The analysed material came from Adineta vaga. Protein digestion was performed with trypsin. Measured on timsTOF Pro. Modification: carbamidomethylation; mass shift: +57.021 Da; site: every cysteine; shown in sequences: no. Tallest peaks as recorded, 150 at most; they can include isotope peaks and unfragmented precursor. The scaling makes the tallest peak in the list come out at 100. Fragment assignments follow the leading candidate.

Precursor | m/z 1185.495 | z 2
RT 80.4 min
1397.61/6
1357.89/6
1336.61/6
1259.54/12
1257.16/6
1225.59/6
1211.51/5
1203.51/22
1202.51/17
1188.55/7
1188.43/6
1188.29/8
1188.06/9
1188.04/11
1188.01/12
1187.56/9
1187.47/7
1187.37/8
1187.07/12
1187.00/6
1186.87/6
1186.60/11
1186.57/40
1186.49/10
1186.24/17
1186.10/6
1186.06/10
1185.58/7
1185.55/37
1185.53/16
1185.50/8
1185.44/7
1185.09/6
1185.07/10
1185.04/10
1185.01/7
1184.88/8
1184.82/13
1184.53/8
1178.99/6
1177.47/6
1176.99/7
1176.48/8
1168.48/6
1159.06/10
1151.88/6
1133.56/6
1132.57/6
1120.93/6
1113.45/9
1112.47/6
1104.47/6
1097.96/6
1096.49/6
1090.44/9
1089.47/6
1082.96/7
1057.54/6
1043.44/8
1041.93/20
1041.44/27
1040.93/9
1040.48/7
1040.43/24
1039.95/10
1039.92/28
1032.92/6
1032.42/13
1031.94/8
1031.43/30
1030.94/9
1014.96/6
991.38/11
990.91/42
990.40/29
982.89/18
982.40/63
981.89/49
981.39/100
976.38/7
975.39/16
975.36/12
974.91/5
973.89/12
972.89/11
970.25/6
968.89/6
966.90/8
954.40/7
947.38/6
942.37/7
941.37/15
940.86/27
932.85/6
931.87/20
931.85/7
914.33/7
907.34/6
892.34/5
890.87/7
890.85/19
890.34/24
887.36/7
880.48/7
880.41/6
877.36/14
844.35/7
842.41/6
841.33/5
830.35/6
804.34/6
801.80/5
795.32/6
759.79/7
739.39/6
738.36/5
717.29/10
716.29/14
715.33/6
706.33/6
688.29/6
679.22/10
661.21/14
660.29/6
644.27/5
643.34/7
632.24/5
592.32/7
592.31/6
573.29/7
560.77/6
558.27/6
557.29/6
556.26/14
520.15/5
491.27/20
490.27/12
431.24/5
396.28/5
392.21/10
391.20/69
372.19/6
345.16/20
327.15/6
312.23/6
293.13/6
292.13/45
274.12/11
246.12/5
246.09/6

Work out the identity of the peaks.
292.13 = y2, 391.20 = y3, 490.27 = y4, 1168.48 = y10, 274.12 = b2, 345.16 = b3, 556.26 = b5, 716.29 = b6, 844.35 = b7, 975.39 = b8, 1032.42 = b9, 1202.51 = b11, 1259.54 = b12, 327.15 = b3-H2O, 1176.48 = prec-H2O^2+, 1185.50 = prec^2+, 246.09 = internal MGG, 392.21 = y3 M+1, 1176.99 = prec-H2O^2+ M+1, 1203.51 = b11 M+1

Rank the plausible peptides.
CLAPNCQMGGLGCDNMTVVLC, confident